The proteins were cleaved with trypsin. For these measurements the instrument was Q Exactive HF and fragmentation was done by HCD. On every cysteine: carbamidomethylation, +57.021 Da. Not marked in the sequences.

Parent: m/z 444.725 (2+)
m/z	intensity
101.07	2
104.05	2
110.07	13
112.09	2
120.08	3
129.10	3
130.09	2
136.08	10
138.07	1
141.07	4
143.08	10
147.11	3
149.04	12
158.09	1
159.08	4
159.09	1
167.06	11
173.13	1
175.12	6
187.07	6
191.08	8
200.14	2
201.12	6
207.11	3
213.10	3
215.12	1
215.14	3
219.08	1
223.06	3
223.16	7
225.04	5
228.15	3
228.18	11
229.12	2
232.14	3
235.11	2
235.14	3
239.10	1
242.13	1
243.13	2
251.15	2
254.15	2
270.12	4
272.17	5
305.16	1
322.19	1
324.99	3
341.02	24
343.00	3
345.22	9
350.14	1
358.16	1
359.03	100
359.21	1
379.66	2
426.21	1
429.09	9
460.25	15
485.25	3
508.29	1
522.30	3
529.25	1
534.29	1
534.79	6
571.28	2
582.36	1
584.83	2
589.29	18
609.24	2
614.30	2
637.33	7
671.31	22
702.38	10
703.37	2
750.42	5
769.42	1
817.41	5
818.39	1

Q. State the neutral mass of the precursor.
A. 887.435 Da, from (m/z − 1.00728) × 2.

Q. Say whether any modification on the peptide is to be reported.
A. Modifications to report: none.

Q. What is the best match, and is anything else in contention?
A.
* ADLEDLGR, 99%

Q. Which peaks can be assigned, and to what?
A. y1 175.12 | y2 232.14 | y3 345.22 | y4 460.25 | y5 589.29 | y6 702.38 | y7 817.41 | b2 187.07 | y1-NH3 158.09 | y2-NH3 215.12 | y5-H2O 571.28 | a2 159.08 | immonium R-NH3 112.09

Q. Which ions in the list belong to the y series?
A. y1, y2, y3, y4, y5, y6 and y7.

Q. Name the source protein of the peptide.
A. Elongation factor Ts, mitochondrial (TSFM, A0A9L0RM92), residues 289 to 296 (shared; other genes: 1).

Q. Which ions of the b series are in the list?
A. b2.